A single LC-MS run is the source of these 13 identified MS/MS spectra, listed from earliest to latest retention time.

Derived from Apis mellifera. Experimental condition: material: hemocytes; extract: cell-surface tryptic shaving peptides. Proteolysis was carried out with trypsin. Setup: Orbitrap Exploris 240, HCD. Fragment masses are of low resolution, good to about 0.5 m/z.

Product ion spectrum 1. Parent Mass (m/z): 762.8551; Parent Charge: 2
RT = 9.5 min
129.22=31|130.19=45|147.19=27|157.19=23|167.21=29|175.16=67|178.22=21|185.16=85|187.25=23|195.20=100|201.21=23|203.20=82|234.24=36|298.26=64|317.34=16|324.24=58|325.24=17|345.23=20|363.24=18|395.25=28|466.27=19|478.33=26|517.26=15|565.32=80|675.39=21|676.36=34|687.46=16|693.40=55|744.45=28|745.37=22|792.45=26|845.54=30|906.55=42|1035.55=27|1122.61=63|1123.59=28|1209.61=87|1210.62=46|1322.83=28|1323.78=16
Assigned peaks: y11+ = 1209.61, b2-H2O+ = 185.16, b2+ = 203.20, y5+ = 565.32, a2+ = 175.16, b3-H2O+ = 298.26, y10+ = 1122.61, y6+ = 693.40, y11+ iso1 = 1210.62, y1-NH3+ = 130.19, y8+ = 906.55, y2+ = 234.24, y6-NH3+ = 676.36, y1-H2O+ = 129.22, y12+ = 1322.83, y10+ iso1 = 1123.59, y1+ = 147.19, y9+ = 1035.55, y7+ = 792.45, y4+ = 478.33, y6-H2O+ = 675.39, y3-H2O+ = 345.23, y3+ = 363.24, y12+ iso1 = 1323.78
Best match: TTLSSENVQSDESK
Confidence: 0.99
Modified residues: none | Precursor error: +0.4 ppm | Neutral mass: 1523.696 Da

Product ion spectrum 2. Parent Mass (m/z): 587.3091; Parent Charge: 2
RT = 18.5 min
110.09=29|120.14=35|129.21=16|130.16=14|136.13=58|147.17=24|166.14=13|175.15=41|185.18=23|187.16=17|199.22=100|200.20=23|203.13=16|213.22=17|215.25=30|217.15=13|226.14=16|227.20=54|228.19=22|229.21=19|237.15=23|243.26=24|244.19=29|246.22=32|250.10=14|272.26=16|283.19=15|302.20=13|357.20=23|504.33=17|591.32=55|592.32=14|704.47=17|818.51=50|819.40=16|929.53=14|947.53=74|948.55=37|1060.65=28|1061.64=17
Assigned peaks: a2+ = 199.22, y8+ = 947.53, y5+ = 591.32, b2+ = 227.20, y7+ = 818.51, y1+ = 175.15, y8+ iso1 = 948.55, y2+ = 246.22, y9+ = 1060.65, y3-H2O+ = 357.20, y6+ = 704.47, y9+ iso1 = 1061.64, y4+ = 504.33, y7+ iso1 = 819.40, y5+ iso1 = 592.32, y8-H2O+ = 929.53
Best match: ILENLSEEAR
Confidence: 0.99
Modified residues: none | Precursor error: -0.1 ppm | Neutral mass: 1172.604 Da

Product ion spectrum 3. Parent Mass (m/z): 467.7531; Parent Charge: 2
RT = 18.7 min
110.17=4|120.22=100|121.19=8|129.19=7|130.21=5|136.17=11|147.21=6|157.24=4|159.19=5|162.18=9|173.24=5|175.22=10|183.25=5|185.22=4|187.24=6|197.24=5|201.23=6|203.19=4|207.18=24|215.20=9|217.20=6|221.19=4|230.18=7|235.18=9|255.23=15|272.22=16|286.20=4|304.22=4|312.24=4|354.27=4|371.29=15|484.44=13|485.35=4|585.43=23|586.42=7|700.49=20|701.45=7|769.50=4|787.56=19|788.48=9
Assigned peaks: a2+ = 207.18, y5+ = 585.43, y6+ = 700.49, y7+ = 787.56, y2+ = 272.22, y3+ = 371.29, y2-NH3+ = 255.23, y4+ = 484.44, y1+ = 175.22, b2+ = 235.18, y7+ iso1 = 788.48, y5+ iso1 = 586.42, y6+ iso1 = 701.45, b2-H2O+ = 217.20, y7-H2O+ = 769.50, y3-NH3+ = 354.27, y1-H2O+ = 157.24, y4+ iso1 = 485.35
Best match: FSDTIVPR
Confidence: 0.99
Modified residues: none | Precursor error: -0.4 ppm | Neutral mass: 933.492 Da

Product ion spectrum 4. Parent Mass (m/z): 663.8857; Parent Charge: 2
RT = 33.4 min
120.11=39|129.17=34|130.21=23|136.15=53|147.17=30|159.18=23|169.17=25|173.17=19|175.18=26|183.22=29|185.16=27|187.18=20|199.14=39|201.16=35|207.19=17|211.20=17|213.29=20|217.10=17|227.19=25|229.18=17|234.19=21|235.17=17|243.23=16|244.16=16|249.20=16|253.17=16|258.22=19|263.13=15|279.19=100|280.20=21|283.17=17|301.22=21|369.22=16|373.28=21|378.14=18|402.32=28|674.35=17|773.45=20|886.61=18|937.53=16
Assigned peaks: y1-H2O+ = 129.17, y1+ = 147.17, y4+ = 402.32, b2-NH3+ = 169.17, b3+ = 301.22, y2+ = 234.19, y2-NH3+ = 217.10, b3-H2O+ = 283.17
Best match: KGDDILALVPASK
Confidence: 0.90
Modified residues: none | Precursor error: +1.0 ppm | Neutral mass: 1325.757 Da

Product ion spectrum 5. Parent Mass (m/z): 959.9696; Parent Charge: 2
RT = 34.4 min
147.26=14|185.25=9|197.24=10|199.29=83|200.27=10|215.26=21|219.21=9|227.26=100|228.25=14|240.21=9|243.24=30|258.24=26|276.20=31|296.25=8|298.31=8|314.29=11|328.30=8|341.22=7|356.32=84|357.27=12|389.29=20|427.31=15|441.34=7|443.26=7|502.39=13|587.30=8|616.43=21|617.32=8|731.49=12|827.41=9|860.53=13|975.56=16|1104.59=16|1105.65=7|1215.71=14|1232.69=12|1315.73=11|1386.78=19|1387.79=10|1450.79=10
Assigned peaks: b2+ = 227.26, b3+ = 356.32, a2+ = 199.29, y2+ = 276.20, y2-H2O+ = 258.24, y5+ = 616.43, y3+ = 389.29, y8+ = 975.56, y9+ = 1104.59, y10-NH3+ = 1215.71, y1+ = 147.26, y7+ = 860.53, y4+ = 502.39, y10+ = 1232.69, y6+ = 731.49, b3+ iso1 = 357.27, y12+ = 1450.79, y5+ iso1 = 617.32, a3+ = 328.30, a4+ = 441.34, y9+ iso1 = 1105.65
Best match: LLEIAM[Oxidation]QEDEDNLIEK
Confidence: 0.99
Modified residues: oxidation on M6 | Precursor error: +0.3 ppm | Neutral mass: 1917.925 Da

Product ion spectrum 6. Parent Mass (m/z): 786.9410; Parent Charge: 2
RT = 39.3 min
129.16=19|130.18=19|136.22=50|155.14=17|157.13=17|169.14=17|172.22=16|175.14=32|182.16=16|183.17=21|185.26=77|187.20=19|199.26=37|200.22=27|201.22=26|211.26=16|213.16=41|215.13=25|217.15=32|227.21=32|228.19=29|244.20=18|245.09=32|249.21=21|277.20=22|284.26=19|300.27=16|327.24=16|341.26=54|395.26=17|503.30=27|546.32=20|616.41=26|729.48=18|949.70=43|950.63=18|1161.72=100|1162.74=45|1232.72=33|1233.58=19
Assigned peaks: y11+ = 1161.72, a2+ = 185.26, b3+ = 341.26, immonium Y = 136.22, y11+ iso1 = 1162.74, y9+ = 949.70, b2+ = 213.16, y12+ = 1232.72, y1+ = 175.14, y5+ = 503.30, y6+ = 616.41, y2-NH3+ = 215.13, y12+ iso1 = 1233.58, y7+ = 729.48, y9+ iso1 = 950.63, y1-H2O+ = 157.13, b4-NH3+ = 395.26
Best match: IVQAPDGYIIGITGR
Confidence: 0.99
Modified residues: none | Precursor error: +0.2 ppm | Neutral mass: 1571.867 Da

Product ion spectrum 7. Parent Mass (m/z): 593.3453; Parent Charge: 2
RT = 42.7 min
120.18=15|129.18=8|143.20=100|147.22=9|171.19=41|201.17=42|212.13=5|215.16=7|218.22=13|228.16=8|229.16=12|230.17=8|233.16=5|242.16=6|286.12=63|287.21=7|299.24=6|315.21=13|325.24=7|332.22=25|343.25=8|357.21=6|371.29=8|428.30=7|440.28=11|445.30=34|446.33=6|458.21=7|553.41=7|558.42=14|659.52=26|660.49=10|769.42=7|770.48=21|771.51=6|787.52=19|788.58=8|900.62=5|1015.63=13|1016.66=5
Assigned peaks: a2+ = 143.20, b3+ = 286.12, y2-NH3+ = 201.17, b2+ = 171.19, y4+ = 445.30, y6+ = 659.52, y3+ = 332.22, y7-NH3+ = 770.48, y7+ = 787.52, y5+ = 558.42, y2+ = 218.22, y3-NH3+ = 315.21, y9+ = 1015.63, y6+ iso1 = 660.49, y1+ = 147.22, y7+ iso1 = 788.58, y1-H2O+ = 129.18, a4+ = 371.29, y7-H2O+ = 769.42, y4-NH3+ = 428.30, y4+ iso1 = 446.33, y7-NH3+ iso1 = 771.51, y9+ iso1 = 1016.66, y8+ = 900.62
Best match: GIDIQTILNAK
Confidence: 0.99
Modified residues: none | Precursor error: -0.4 ppm | Neutral mass: 1184.676 Da

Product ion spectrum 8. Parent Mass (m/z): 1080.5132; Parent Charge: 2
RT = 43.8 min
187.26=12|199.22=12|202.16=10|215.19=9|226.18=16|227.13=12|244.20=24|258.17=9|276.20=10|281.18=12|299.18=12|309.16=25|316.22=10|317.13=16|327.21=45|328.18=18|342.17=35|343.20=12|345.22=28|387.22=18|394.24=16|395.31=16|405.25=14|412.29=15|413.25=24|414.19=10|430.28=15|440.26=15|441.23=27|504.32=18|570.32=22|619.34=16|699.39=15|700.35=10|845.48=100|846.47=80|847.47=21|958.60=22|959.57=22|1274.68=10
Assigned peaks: y7+ = 845.48, b3-H2O+ = 327.21, b3+ = 345.22, b4-NH3+ = 441.23, b2+ = 244.20, y8+ = 958.60, y3-H2O+ = 387.22, y4+ = 504.32, b2-H2O+ = 226.18, a3+ = 317.13, y5+ = 619.34, b4-H2O+ = 440.26, a4+ = 430.28, y3+ = 405.25, y2+ = 276.20, y2-H2O+ = 258.17
Best match: ENTINSDLSDILPEDVEEK
Confidence: 0.90
Modified residues: none | Precursor error: +0.0 ppm | Neutral mass: 2159.012 Da

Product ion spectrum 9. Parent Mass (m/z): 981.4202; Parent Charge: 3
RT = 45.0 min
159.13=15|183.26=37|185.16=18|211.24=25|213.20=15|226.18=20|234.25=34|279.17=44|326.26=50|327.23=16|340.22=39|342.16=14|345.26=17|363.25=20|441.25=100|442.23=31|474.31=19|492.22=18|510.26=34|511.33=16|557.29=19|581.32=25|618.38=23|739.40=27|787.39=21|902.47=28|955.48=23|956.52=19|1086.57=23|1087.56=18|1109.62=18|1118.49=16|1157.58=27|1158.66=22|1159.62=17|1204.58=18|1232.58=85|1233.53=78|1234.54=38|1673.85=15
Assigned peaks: b11+ = 1232.58, b11+ iso1 = 1233.53, b5++ = 279.17, y2+ = 234.25, y4+ = 510.26, b8+ = 902.47, y7+ = 739.40, y11+ = 1157.58, y5+ = 581.32, y9+ = 955.48, y10+ = 1086.57, y11+ iso1 = 1158.66, b7+ = 787.39, y3+ = 363.25, b5+ = 557.29, y10+ iso1 = 1087.56, y4-H2O+ = 492.22, a11+ = 1204.58, y3-H2O+ = 345.26, b10+ = 1118.49
Best match: VRGEDDDDESNPLDDIAMSESAAFESK
Confidence: 0.99
Modified residues: none | Precursor error: -0.7 ppm | Neutral mass: 2941.239 Da

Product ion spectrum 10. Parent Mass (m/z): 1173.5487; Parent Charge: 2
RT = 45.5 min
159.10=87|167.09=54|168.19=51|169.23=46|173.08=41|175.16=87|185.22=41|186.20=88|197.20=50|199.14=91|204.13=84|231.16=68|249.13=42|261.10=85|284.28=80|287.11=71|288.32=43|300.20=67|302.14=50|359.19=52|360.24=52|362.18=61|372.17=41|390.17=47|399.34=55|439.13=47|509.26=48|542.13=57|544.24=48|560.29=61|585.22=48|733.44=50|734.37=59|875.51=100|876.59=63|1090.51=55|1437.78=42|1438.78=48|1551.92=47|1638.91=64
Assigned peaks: y7+ = 875.51, y1+ = 175.16, b2+ = 261.10, y7+ iso1 = 876.59, y4+ = 544.24, b4+ = 509.26, b3-H2O+ = 390.17
Best match: EMFTSLSNGEDFITTEQLQR
Confidence: 0.90
Modified residues: none | Precursor error: -0.7 ppm | Neutral mass: 2345.083 Da

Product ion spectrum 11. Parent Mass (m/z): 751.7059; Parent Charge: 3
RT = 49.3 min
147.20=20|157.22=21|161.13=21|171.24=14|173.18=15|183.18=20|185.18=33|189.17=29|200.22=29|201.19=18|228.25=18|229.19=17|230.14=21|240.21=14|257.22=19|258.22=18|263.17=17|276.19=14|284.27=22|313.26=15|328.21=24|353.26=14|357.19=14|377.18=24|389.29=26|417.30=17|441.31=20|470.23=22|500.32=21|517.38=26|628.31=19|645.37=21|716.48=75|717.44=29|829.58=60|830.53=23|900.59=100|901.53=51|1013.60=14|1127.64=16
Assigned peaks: y8+ = 900.59, y6+ = 716.48, y7+ = 829.58, y8+ iso1 = 901.53, b2+ = 189.17, y6+ iso1 = 717.44, y3+ = 389.29, y4+ = 517.38, y7+ iso1 = 830.53, b5-H2O+ = 470.23, b3-H2O+ = 284.27, a2+ = 161.13, y5+ = 645.37, y4-NH3+ = 500.32, y1+ = 147.20, b4+ = 417.30, y10+ = 1127.64, y2+ = 276.19, b2-H2O+ = 171.24, y9+ = 1013.60
Best match: TSIDAFDNFDNIALAQQLEK
Confidence: 0.99
Modified residues: none | Precursor error: -0.1 ppm | Neutral mass: 2252.096 Da

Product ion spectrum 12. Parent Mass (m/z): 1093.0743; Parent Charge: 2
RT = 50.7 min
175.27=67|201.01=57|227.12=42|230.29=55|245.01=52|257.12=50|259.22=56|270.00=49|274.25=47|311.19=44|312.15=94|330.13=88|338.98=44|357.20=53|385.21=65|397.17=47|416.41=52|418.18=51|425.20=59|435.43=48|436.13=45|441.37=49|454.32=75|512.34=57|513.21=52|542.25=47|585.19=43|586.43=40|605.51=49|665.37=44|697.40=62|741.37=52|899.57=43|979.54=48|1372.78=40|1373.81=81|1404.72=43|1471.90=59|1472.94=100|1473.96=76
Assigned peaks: b3-H2O+ = 312.15, b3+ = 330.13, y1+ = 175.27, y13+ = 1471.90, b2+ = 259.22, y5+ = 605.51, y12+ = 1372.78
Best match: EEALASIVAVEIIELPMSDR
Confidence: 0.90
Modified residues: none | Precursor error: -0.3 ppm | Neutral mass: 2184.134 Da

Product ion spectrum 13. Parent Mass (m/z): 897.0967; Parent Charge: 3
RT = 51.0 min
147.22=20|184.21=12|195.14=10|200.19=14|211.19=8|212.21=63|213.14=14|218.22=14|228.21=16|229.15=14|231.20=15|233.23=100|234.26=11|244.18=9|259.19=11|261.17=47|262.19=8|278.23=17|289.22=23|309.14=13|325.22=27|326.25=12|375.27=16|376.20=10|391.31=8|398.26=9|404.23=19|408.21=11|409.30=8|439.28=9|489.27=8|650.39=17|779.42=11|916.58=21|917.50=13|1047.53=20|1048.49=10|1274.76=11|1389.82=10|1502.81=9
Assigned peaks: a2+ = 233.23, b2+ = 261.17, y3+ = 289.22, y8+ = 916.58, y1+ = 147.22, y9+ = 1047.53, y4+ = 404.23, y6+ = 650.39, b3+ = 375.27, y2-H2O+ = 200.19, y2+ = 218.22, y8+ iso1 = 917.50, y7+ = 779.42, y11+ = 1274.76, y9+ iso1 = 1048.49, y12+ = 1389.82, y13+ = 1502.81
Best match: FLNPNLTEEELDNIMHEFVDAAK
Confidence: 0.99
Modified residues: none | Precursor error: -2.2 ppm | Neutral mass: 2688.268 Da